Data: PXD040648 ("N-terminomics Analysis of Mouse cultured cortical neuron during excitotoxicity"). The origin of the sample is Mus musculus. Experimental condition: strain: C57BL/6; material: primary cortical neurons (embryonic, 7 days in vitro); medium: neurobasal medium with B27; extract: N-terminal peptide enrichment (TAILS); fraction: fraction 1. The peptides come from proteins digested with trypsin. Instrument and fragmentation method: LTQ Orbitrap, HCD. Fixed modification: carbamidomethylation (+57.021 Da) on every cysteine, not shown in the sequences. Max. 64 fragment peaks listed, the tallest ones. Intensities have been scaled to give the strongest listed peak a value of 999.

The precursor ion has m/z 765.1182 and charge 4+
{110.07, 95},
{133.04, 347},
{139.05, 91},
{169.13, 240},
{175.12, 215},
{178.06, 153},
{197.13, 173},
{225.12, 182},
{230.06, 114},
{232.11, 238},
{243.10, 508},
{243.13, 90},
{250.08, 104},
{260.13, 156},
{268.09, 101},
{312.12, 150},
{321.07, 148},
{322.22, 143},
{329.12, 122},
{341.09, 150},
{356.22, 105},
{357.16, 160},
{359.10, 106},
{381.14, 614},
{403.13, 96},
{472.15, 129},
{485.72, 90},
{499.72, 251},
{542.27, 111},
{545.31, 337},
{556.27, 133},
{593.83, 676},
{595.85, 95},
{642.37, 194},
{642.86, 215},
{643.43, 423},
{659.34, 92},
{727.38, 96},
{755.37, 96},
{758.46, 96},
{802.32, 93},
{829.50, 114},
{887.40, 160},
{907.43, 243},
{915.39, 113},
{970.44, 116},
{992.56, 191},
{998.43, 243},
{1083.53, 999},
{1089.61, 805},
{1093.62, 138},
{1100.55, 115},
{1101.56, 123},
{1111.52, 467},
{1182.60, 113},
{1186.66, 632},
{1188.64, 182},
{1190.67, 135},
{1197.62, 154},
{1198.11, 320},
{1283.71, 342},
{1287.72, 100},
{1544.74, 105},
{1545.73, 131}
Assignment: AECCVPVCPR(+28.03)PM(+15.99)CIPPPYADLGK(+28.03)AAR 0.35; anything else 0.65
Observed mass: 3056.444 Da
Assigned peaks: 133.04 -> immonium C(cam) | 175.12 -> y1 | 322.22 -> y6++ | 357.16 -> internal CVP | 545.31 -> y10++ | 593.83 -> y11++ | 643.43 -> y6 | 758.46 -> y7 | 829.50 -> y8 | 992.56 -> y9 | 1089.61 -> y10 | 1186.66 -> y11 | 1283.71 -> y12